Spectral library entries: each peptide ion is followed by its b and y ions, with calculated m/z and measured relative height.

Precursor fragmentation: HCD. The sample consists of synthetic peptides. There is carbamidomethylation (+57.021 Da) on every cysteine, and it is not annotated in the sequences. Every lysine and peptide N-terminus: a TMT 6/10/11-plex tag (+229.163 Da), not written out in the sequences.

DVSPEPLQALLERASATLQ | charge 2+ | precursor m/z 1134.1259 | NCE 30
(345.197,67) b1
(444.266,67) b2
(531.298,67) b3
(757.393,67) b5
(1004.549,33) b17^2
(1061.091,100) b18^2

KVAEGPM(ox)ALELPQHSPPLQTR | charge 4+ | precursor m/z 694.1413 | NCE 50
(175.119,14) y1
(276.167,4) y2
(294.218,7) b1^2
(307.685,2) y5^2
(343.752,9) b2^2
(356.211,3) y6^2
(379.270,15) b3^2
(404.225,4) y3
(443.792,36) b4^2
(472.302,100) b5^2
(517.309,4) y4
(520.829,34) b6^2
(587.428,13) b1
(594.347,40) b7^2
(614.362,16) y5
(629.865,19) b8^2
(686.407,2) b9^2
(711.415,41) y6
(750.928,2) b10^2
(757.534,7) b3
(798.447,19) y7
(886.576,10) b4
(935.506,7) y8
(943.598,12) b5
(1040.651,1) b6
(1063.564,2) y9
(1160.617,5) y10

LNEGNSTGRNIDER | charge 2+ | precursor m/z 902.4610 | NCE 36
(175.119,28) y1
(304.162,100) y2
(343.254,9) b1
(419.188,3) y3
(457.297,6) b2
(579.807,3) b9^2
(586.340,11) b3
(609.795,5) y11^2
(643.361,2) b4
(646.315,4) y5
(750.884,21) b12^2
(757.404,3) b5
(815.405,13) b13^2
(844.436,3) b6
(859.438,2) y7
(945.484,3) b7
(1218.582,2) y11
(1272.649,3) b10
(1500.760,47) b12
(1629.803,5) b13

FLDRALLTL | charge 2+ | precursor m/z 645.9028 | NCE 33
(132.102,9) y1
(233.150,76) y2
(346.234,7) y3
(377.239,31) b1
(381.229,36) b4^2
(416.748,17) b5^2
(473.290,39) b6^2
(490.323,11) b2
(529.832,89) b7^2
(580.355,100) b8^2
(605.350,60) b3
(686.456,48) y6
(761.451,1) b4
(801.483,5) y7
(832.488,2) b5
(914.567,14) y8
(945.572,4) b6
(1058.656,9) b7

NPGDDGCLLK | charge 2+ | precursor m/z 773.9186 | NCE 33
(344.213,100) b1
(376.276,40) y1
(441.266,3) b2
(489.360,17) y2
(498.287,3) b3
(602.316,22) y9^2
(602.444,8) y3
(613.314,25) b4
(728.341,25) b5
(762.474,4) y4
(785.363,3) b6
(819.496,34) y5
(934.523,17) y6
(945.393,5) b7
(1058.477,5) b8
(1106.571,4) y8
(1171.562,5) b9
(1203.624,31) y9

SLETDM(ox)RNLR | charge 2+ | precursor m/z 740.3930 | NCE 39
(175.119,68) y1
(288.203,13) y2
(317.202,67) b1
(402.246,24) y3
(430.286,38) b2
(558.347,12) y4
(559.329,54) b3
(660.377,21) b4
(775.404,100) b5
(1163.584,3) y9

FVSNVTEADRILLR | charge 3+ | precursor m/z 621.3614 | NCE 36
(175.119,100) y1
(288.203,8) y2
(335.740,88) y5^2
(377.239,25) b1
(393.253,3) y6^2
(401.287,19) y3
(428.772,48) y7^2
(476.307,23) b2
(493.293,4) y8^2
(514.371,20) y4
(543.817,4) y9^2
(563.339,20) b3
(593.351,5) y10^2
(650.373,5) y11^2
(670.472,10) y5
(674.857,20) b10^2
(677.382,87) b4
(693.889,18) y12^2
(731.399,29) b11^2
(743.423,30) y13^2
(776.450,30) b5
(787.941,46) b12^2
(844.483,50) b13^2
(856.536,3) y7
(877.498,11) b6
(985.579,1) y8
(1006.541,14) b7
(1086.627,3) y9
(1192.605,20) b9

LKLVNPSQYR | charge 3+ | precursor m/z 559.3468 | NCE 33
(175.119,48) y1
(325.666,9) y5^2
(338.182,6) y2
(343.254,15) b1
(350.760,36) b2^2
(407.302,59) b3^2
(456.836,79) b4^2
(513.857,100) b5^2
(553.273,5) y4
(562.384,5) b6^2
(605.900,24) b7^2
(650.326,40) y5
(667.393,17) y9^2
(669.929,23) b8^2
(751.461,11) b9^2
(764.369,38) y6
(863.437,8) y7
(976.521,6) y8
(1026.708,3) b5

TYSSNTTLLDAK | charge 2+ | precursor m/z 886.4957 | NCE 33
(331.218,25) b1
(376.276,22) y1
(447.313,100) y2
(494.281,15) b2
(562.340,18) y3
(581.313,10) b3
(668.345,6) b4
(675.424,13) y4
(782.388,8) b5
(788.508,7) y5
(883.436,7) b6
(889.556,7) y6
(984.484,9) b7
(990.603,4) y7
(1097.568,8) b8
(1104.646,3) y8
(1191.678,4) y9
(1210.652,6) b9
(1278.710,5) y10
(1325.679,19) b10
(1396.716,2) b11
(1441.774,3) y11

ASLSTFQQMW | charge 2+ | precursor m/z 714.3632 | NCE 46
(205.097,29) y1
(301.207,32) b1
(388.239,68) b2
(501.323,58) b3
(588.355,100) b4
(689.403,93) b5
(836.472,20) b6
(964.530,10) b7